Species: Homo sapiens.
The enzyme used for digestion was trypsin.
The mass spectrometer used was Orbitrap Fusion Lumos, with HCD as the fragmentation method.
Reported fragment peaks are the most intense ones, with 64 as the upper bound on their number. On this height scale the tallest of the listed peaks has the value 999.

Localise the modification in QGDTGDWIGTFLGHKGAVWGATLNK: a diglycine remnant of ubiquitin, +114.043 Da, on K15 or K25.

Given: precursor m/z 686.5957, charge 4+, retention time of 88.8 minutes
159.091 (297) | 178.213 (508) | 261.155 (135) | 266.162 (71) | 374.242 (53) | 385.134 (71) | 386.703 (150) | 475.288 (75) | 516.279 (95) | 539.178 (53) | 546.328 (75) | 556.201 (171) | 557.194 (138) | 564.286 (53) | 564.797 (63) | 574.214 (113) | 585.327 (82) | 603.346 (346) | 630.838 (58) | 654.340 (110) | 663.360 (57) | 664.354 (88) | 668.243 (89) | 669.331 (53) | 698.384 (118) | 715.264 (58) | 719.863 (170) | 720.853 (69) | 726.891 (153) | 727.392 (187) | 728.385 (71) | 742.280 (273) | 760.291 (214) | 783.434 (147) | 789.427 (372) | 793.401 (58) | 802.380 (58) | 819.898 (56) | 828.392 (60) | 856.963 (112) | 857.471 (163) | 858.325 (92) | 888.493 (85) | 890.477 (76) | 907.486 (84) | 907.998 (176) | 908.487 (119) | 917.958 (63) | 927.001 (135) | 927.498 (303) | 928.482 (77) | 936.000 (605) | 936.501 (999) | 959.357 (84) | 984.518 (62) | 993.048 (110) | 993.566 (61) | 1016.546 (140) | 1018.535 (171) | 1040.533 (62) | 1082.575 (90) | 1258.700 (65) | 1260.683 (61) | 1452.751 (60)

Modification site K15, peptide QGDTGDWIGTFLGHK(+114.04)GAVWGATLNK. K15 fits y6 at 603.346, y7 at 789.427 and y10 at 1016.546; the alternative, K25, fails to.

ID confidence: firm, 99%
Fragment assignments: 159.091 -> imm(W), 261.155 -> y2, 374.242 -> y3, 385.134 -> b4-NH3, 386.703 -> y7-NH3^2+, 475.288 -> y4, 546.328 -> y5, 556.201 -> b6-H2O, 557.194 -> b6-NH3, 574.214 -> b6, 585.327 -> y6-H2O, 603.346 -> y6, 698.384 -> y12^2+, 726.891 -> y13^2+, 727.392 -> y13^2+ isotope, 742.280 -> b7-H2O, 760.291 -> b7, 783.434 -> y14^2+, 789.427 -> y7, 828.392 -> b23^3+, 856.963 -> y15^2+, 857.471 -> y15^2+ isotope, 888.493 -> y8, 907.486 -> y16^2+, 927.001 -> y17-H2O^2+, 927.498 -> y17-NH3^2+, 936.000 -> y17^2+, 936.501 -> y17^2+ isotope, 1016.546 -> y10, 1258.700 -> y11, 1452.751 -> y13